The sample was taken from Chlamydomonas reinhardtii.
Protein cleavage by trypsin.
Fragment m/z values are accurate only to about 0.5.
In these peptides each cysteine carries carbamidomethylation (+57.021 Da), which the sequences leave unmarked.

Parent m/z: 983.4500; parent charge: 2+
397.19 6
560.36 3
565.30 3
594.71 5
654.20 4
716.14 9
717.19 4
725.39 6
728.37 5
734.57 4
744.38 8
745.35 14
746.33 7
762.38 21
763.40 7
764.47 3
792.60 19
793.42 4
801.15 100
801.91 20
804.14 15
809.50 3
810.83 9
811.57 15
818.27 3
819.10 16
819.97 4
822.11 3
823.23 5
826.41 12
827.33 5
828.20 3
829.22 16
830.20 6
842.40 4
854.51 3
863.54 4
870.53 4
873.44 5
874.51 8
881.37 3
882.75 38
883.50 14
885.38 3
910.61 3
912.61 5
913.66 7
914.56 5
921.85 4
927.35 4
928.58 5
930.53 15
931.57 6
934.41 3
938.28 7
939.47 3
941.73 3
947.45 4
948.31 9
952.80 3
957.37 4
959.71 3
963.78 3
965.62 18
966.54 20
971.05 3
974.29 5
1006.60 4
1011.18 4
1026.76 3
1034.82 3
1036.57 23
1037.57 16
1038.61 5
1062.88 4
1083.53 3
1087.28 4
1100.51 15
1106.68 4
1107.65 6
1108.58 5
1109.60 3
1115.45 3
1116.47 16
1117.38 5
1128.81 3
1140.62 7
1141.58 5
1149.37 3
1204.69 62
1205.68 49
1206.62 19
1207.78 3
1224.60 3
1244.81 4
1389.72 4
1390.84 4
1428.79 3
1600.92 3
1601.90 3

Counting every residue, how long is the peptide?
It has 18 residues.

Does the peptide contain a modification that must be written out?
None to report.

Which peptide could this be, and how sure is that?
AMYPNGQPAPITCGAFDR, 99%

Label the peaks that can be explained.
ion	m/z
b5-NH3	560.36
y5	565.30
y6	725.39
b7-H2O	744.38
b7-NH3	745.35
b7-NH3 M+1	746.33
b7	762.38
b7 M+1	763.40
y15++	801.15
y7	826.41
y7 M+1	827.33
b8-NH3	842.40
y16++	882.75
b9	930.53
b9 M+1	931.57
y17++	948.31
y9	1036.57
y9 M+1	1037.57
y10	1107.65
y10 M+1	1108.58
b11	1140.62
b11 M+1	1141.58
y11	1204.69
y11 M+1	1205.68
b12-NH3	1224.60
y13	1389.72
y13 M+1	1390.84
y15	1600.92
y15 M+1	1601.90

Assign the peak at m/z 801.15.
You are looking at y15++ at m/z 801.15, which corresponds to the last 15 residues (PNGQPAPITCGAFDR), charge 2+.